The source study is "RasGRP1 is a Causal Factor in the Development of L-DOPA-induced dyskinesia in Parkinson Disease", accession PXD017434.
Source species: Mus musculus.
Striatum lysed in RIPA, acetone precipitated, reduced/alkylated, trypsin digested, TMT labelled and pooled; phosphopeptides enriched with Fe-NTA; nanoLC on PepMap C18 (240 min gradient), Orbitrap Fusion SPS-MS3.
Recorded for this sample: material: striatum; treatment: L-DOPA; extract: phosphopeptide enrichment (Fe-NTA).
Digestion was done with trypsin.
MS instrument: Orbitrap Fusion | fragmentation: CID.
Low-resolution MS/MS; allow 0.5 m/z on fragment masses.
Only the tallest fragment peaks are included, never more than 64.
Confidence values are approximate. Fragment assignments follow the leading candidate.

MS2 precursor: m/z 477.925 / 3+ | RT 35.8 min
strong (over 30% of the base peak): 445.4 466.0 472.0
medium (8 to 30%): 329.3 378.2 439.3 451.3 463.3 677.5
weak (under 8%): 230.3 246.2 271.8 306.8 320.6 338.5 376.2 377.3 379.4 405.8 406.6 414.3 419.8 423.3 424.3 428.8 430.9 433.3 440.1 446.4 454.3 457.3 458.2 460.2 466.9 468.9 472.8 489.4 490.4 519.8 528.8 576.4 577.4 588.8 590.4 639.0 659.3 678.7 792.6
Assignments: 271.8 b(3)-H3PO4++, 329.3 b(4)-H3PO4++, 376.2 y(1), 377.3 y(1) 13C, 378.2 b(4)++, 419.8 b(5)-H2O++, 428.8 b(5)++, 445.4 prec-H3PO4+++, 463.3 b(6)-H2O++, 489.4 y(2), 490.4 y(2) 13C, 519.8 b(7)-H2O++, 576.4 y(3), 577.4 y(3) 13C, 677.5 y(4), 678.7 y(4) 13C
Call: (+229.16)-S(+79.97)RSDTSLK(+229.16)
ID confidence: 0.60
Lower-ranked matches: (+229.16)-SRS(+79.97)DTSLK(+229.16) (prob. 0.40)
Source protein: Fatty acid synthase (Fasn, P19096); Organism: Mus musculus